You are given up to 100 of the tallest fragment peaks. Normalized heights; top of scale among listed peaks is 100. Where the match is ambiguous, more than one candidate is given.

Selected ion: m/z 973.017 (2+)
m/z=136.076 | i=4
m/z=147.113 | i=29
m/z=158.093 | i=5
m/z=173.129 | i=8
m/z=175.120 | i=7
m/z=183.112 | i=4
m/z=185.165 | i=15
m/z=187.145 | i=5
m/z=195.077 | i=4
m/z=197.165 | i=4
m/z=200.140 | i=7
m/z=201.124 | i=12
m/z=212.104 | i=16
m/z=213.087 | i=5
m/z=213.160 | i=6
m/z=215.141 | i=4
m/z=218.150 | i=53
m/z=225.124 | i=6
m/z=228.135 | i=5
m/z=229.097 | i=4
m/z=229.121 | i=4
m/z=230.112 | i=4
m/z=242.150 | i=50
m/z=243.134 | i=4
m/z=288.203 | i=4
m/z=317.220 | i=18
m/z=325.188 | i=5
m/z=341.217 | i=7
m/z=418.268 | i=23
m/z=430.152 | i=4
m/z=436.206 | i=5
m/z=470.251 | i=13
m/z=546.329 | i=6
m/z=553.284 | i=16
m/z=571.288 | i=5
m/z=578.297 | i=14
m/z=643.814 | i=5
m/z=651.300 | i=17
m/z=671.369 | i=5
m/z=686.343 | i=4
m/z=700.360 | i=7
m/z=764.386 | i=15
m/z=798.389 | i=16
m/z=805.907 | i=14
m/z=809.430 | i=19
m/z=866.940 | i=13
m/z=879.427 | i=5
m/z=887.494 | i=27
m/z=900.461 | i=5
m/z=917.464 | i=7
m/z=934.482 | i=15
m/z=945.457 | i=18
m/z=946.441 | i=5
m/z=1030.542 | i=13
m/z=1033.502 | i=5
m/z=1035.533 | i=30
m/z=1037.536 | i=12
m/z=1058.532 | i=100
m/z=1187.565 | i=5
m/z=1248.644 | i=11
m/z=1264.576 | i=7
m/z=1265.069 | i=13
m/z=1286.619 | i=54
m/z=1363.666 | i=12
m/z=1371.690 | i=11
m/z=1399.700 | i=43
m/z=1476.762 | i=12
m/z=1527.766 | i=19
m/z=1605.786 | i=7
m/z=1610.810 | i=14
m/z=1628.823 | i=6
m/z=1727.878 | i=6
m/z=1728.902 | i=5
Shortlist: no peptide assigned
Precursor neutral mass: 1944.019 Da

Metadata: This sample is of Homo sapiens origin. The sample: material: cell-derived xenograft tumor; extract: HA-agarose immunoprecipitate, tryptic digest. Peptides were produced with trypsin as the protease. Instrument: Q Exactive HF; fragmentation: HCD.